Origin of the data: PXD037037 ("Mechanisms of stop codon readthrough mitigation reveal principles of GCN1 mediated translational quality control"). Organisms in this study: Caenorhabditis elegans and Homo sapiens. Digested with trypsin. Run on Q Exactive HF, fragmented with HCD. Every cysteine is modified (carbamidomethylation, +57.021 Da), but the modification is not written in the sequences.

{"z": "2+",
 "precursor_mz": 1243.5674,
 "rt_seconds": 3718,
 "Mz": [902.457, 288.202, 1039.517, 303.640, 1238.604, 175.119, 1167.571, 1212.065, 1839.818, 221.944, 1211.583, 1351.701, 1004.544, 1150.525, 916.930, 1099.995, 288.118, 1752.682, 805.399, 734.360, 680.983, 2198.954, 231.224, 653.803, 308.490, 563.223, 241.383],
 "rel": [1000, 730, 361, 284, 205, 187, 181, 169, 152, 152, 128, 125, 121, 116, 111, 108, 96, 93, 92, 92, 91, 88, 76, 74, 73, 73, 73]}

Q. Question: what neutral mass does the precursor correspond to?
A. Computed: 2485.120 Da. Method: (m/z − 1.00728) × 2.

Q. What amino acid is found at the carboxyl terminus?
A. Arginine, symbol R.

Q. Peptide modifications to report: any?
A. Yes, record oxidation on M5.

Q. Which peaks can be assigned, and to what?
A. 175.12 is y1; 288.12 is b3; 288.20 is y2; 734.36 is y6; 805.40 is y7; 902.46 is y8; 1039.52 is y9; 1100.00 is b20++; 1167.57 is y10; 1238.60 is y11; 1351.70 is y12; 1839.82 is y16; 2198.95 is b20

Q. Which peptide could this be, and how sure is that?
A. ASEIM(+15.99)VDDEELAQHPATTEDIR
Confidence: 0.99
Other contenders: none

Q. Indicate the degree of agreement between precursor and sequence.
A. The mass error is -3.1 ppm, as the calculated m/z is 1243.5712.

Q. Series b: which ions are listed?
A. b3 and b20.